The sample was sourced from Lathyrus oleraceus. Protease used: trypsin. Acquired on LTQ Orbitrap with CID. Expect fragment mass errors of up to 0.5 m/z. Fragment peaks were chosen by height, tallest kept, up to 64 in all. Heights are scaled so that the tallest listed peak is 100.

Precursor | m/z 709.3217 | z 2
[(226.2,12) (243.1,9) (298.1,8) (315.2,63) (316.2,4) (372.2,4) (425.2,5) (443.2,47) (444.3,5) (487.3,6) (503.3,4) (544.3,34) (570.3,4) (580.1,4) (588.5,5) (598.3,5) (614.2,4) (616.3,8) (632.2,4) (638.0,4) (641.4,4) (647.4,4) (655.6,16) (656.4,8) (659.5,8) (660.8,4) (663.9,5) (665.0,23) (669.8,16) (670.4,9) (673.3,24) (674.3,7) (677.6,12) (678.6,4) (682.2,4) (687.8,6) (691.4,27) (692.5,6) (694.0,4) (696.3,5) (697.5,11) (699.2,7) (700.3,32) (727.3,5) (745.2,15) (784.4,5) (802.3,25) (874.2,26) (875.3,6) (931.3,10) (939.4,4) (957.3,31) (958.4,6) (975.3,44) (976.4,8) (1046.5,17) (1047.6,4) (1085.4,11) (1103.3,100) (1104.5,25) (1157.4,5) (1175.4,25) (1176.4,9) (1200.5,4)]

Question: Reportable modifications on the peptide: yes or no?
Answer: Modifications to report: none.

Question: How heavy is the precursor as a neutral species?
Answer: With 1.00728 as the proton mass, (m/z − 1.00728) × 2 = 1416.629 Da.

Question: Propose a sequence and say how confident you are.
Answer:
1) IEEDEEETKPQA 0.99

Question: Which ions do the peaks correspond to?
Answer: 243.1 b2, 298.1 y3-NH3, 315.2 y3, 372.2 b3, 425.2 y4-H2O, 443.2 y4, 444.3 y4 13C, 544.3 y5, 598.3 b5-H2O, 616.3 b5, 665.0 b11++, 673.3 y6, 674.3 y6 13C, 700.3 precursor-H2O++, 727.3 b6-H2O, 745.2 b6, 784.4 y7-H2O, 802.3 y7, 874.2 b7, 875.3 b7 13C, 931.3 y8, 957.3 b8-H2O, 958.4 b8-H2O 13C, 975.3 b8, 976.4 b8 13C, 1046.5 y9, 1047.6 y9 13C, 1085.4 b9-H2O, 1103.3 b9, 1104.5 b9 13C, 1157.4 y10-H2O, 1175.4 y10, 1176.4 y10 13C, 1200.5 b10